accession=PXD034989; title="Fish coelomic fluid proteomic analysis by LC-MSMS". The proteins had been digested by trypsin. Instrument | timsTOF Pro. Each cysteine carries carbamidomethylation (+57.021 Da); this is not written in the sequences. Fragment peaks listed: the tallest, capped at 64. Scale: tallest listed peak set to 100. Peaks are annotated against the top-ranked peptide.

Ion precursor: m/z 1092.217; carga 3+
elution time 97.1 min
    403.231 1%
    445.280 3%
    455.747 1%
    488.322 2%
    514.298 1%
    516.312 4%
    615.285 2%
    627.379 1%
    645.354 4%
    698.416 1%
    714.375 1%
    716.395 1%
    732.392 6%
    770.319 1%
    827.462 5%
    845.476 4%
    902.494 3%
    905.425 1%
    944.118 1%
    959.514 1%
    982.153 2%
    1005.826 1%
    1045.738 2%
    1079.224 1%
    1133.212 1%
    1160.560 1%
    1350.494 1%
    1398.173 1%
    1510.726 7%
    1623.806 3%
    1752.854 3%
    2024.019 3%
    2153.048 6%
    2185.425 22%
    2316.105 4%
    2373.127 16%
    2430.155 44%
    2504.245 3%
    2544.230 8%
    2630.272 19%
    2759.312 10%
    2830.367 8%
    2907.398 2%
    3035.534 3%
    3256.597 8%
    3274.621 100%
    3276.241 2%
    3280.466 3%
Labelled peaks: 615.29 y11++ | 1510.73 y14+ | 1623.81 y15+ | 1752.85 y16+ | 2024.02 y19+ | 2153.05 y20+ | 2316.11 y21+ | 2373.13 y22+ | 2430.16 y23+ | 2630.27 y25+ | 2759.31 y26+ | 2830.37 y27+ | 445.28 b4+ | 516.31 b5+ | 645.35 b6+ | 732.39 b7+ | 845.48 b8+ | 902.49 b9+ | 959.51 b10+ | 714.38 b7-H2O+ | 827.46 b8-H2O+ | 488.32 a5+ | 3274.62 precursor+ | 403.23 internal FALA
Putative IDs:
#1 LFALAESLGGYESLAELPAIMTHASVPESDR (prob. 90%)
Chemical formula: C145H228N36O48S | Bonds covered: 13 of 30 | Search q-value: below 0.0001 | Source protein: Cystathionine gamma-lyase (CGL, B5X1V6) | Position in protein: 338-368